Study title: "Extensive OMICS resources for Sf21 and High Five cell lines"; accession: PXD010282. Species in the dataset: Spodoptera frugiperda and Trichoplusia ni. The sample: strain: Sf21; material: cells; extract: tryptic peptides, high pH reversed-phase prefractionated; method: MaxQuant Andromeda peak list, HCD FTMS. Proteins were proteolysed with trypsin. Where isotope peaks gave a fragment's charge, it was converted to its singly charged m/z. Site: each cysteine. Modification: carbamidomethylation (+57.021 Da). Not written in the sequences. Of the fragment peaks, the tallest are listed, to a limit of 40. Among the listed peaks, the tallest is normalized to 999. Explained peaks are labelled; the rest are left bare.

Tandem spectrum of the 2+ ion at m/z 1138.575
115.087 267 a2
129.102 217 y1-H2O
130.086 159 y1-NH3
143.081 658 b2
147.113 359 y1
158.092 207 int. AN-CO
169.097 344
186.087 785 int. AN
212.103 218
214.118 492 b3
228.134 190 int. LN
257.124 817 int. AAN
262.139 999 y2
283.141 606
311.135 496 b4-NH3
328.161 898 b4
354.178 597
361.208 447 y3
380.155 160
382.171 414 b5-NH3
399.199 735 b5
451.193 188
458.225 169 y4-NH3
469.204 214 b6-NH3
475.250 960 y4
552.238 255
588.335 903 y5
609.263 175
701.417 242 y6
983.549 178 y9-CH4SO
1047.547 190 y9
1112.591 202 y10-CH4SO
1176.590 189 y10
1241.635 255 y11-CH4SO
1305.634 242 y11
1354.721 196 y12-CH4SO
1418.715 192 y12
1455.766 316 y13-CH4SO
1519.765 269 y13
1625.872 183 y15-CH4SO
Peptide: AAANASTGLTLEEAM[Oxidation]QILNVDK
Reliability: high, 99%
Molecular formula: C95H162N26O36S | Calculated monoisotopic mass: 2275.1366 Da | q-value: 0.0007 | Taxon: Spodoptera frugiperda | Measured neutral mass: 2275.135 Da